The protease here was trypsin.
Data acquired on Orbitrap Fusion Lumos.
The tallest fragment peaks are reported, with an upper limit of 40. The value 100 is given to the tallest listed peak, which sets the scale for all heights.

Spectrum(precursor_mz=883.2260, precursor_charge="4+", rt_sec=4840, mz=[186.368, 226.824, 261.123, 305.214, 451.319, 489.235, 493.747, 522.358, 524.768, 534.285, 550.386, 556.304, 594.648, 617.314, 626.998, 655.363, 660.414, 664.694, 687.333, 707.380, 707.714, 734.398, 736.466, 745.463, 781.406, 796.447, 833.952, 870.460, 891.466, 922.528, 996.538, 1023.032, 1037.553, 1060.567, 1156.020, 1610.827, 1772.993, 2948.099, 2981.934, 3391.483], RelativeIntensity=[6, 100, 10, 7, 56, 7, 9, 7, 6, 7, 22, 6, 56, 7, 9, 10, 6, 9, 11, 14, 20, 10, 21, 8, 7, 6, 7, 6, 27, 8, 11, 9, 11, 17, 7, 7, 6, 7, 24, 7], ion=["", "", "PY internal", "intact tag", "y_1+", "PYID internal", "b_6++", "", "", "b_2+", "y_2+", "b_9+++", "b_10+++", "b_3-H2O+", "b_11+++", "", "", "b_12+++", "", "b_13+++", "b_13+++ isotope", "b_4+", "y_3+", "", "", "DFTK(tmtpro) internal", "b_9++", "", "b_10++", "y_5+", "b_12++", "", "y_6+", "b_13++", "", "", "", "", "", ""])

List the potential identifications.
(tmtpro)-NDTVHDFTK(tmtpro)DPIQPYIDGEWVK(tmtpro)
Est. probability: 99%

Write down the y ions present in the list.
y1, y2, y3, y5 and y6.

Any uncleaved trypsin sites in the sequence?
1 found, after K9.

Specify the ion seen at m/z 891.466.
The signal at m/z 891.466 corresponds to b_10++, namely the first 10 residues (NDTVHDFTKD), charge 2+.

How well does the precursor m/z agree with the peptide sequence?
Taking 883.2250 as the calculated m/z, the error equals +1.1 ppm.